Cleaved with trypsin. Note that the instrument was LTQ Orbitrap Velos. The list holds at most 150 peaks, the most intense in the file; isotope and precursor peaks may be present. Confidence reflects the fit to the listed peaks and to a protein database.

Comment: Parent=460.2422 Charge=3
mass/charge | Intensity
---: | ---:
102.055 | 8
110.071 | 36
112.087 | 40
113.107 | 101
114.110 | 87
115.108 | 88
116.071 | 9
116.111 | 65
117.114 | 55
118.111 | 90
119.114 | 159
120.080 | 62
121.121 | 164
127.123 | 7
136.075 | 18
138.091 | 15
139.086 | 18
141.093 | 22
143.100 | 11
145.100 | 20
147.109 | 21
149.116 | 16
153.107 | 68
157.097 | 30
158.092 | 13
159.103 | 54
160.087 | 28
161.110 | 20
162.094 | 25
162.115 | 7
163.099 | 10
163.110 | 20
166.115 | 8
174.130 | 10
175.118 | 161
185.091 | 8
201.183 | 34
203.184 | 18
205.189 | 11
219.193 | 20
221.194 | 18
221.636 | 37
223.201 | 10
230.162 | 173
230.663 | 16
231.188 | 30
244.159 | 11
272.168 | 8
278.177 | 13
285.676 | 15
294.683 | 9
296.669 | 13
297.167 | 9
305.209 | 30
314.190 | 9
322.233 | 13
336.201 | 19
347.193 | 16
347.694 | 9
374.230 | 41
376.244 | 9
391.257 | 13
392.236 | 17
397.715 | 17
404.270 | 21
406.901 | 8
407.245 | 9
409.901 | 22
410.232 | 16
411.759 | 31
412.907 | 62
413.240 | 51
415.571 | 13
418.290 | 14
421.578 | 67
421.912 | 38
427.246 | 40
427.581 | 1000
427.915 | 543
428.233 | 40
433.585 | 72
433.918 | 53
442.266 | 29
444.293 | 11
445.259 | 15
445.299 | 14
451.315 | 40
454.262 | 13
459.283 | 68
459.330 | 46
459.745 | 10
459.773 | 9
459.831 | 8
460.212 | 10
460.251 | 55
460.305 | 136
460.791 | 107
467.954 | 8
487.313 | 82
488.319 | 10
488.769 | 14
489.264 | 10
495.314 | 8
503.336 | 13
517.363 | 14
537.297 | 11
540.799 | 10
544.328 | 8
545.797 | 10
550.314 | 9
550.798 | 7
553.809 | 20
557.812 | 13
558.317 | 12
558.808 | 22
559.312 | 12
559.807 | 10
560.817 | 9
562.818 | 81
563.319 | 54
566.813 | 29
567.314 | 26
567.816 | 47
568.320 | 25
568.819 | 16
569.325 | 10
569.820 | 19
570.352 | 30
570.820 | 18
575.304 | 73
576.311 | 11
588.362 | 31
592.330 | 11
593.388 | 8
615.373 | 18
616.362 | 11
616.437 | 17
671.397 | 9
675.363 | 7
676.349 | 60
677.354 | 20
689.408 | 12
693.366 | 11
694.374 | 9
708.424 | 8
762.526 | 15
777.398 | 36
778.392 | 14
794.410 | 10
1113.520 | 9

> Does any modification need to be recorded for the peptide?
Yes. Modification(s): an iTRAQ 8-plex tag on the N-terminus and phosphorylation on S1.

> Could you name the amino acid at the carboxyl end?
Arginine, written R.

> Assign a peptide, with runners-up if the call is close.
(+304.21)-S(+79.97)ITTFNRR, 99%

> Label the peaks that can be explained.
175.118 -> y1, 166.115 -> y2++, 445.259 -> y3, 592.330 -> y4, 296.669 -> y4++, 693.366 -> y5, 347.193 -> y5++, 794.410 -> y6, 397.715 -> y6++, 454.262 -> y7++, 158.092 -> y1-NH3, 314.190 -> y2-NH3, 428.233 -> y3-NH3, 575.304 -> y4-NH3, 675.363 -> y5-H2O, 676.349 -> y5-NH3, 777.398 -> y6-NH3, 487.313 -> b2-H3PO4, 588.362 -> b3-H3PO4, 689.408 -> b4-H3PO4, 553.809 -> b7-H3PO4++, 427.581 -> prec-H3PO4+++, 112.087 -> imm(R-NH3), 305.209 -> intact tag, 113.107 -> tag reporter, 114.110 -> tag reporter, 115.108 -> tag reporter, 116.111 -> tag reporter, 117.114 -> tag reporter, 118.111 -> tag reporter, 119.114 -> tag reporter, 121.121 -> tag reporter, 347.694 -> y5++ M+1, 427.915 -> prec-H3PO4+++ M+1, 488.319 -> b2-H3PO4 M+1, 576.311 -> y4-NH3 M+1, 677.354 -> y5-NH3 M+1, 694.374 -> y5 M+1